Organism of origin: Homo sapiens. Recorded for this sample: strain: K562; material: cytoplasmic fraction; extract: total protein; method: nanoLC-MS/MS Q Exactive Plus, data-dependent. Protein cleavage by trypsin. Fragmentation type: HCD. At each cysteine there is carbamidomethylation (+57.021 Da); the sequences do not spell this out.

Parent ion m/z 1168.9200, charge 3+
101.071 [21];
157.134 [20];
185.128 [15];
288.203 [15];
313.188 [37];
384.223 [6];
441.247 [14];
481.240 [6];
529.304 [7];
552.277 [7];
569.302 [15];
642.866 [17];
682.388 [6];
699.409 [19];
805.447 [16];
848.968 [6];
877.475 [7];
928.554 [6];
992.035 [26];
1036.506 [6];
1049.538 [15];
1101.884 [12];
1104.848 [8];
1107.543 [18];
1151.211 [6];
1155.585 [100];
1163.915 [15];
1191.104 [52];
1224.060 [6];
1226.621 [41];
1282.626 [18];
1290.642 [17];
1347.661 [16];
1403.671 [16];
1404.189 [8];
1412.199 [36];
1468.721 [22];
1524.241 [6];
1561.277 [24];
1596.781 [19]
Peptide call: ALQAGQLENQAAPDDTQGSPDLGAVELRIEELR (high)
Molecular formula: C147H242N44O55; Mass error: -3.2 ppm; Intensity explained: 89%; Backbone bonds with an ion: 21 of 32; Protein match: Serine/threonine-protein kinase N1 (PKN1, Q16512); Organism: Homo sapiens; Precursor neutral mass: 3503.738 Da; Residues whose order the peaks leave open: A1-L2, P13-D14, T16-Q17, P20-D21, G23-V25, L27-E31, L32-R33
Interpreted peaks: 288.20 -> y2+, 928.55 -> y7+, 529.30 -> y8++, 642.87 -> y11++, 699.41 -> y12++, 805.45 -> y14++, 848.97 -> y15++, 877.48 -> y16++, 992.04 -> y18++, 1049.54 -> y19++, 1155.59 -> y21++, 1191.10 -> y22++, 1226.62 -> y23++, 1290.64 -> y24++, 1347.66 -> y25++, 1412.20 -> y26++, 1468.72 -> y27++, 1561.28 -> y29++, 1596.78 -> y30++, 185.13 -> b2+, 313.19 -> b3+, 384.22 -> b4+, 441.25 -> b5+, 569.30 -> b6+, 682.39 -> b7+, 1403.67 -> y26-NH3++, 1524.24 -> y28-NH3++, 552.28 -> b6-NH3+, 1036.51 -> b10-NH3+, 1107.54 -> b11-NH3+, 157.13 -> a2+, 101.07 -> Q immonium